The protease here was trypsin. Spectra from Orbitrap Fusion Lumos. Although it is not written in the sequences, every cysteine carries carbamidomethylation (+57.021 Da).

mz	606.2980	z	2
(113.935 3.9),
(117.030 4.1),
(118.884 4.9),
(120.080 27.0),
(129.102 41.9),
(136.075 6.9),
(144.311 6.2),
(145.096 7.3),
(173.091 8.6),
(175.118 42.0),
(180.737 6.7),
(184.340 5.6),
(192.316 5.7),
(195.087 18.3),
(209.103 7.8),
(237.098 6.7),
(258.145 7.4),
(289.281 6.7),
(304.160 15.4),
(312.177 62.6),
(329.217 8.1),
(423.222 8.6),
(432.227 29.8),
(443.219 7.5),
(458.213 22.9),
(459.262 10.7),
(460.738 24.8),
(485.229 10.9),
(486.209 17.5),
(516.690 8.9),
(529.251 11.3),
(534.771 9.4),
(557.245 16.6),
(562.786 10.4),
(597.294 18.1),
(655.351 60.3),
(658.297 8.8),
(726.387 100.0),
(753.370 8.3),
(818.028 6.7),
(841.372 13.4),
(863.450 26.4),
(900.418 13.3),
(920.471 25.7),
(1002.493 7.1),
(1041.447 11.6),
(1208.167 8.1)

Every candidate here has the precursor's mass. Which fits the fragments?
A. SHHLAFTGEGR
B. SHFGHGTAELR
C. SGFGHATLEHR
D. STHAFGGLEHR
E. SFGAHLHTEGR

C, SGFGHATLEHR. Matches (b and y ions) = 2 for A, 2 for B, 13 for C, 5 for D and 4 for E.

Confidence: 0.99
Peak identities: y6 726.387 | y2 312.177 | y5 655.351 | y1 175.118 | y7^2+ 432.227 | imm F 120.080 | y7 863.450 | y8 920.471 | y8^2+ 460.738 | a5 458.213 | int(GH) 195.087 | parent-H2O^2+ 597.294 | b5 486.209 | b6 557.245 | b9 900.418 | a6 529.251 | y10^2+ 562.786 | b7 658.297 | y7-H2O^2+ 423.222 | int(AT) 173.091 | b8-H2O 753.370 | int(HA) 209.103 | int(AT-CO) 145.096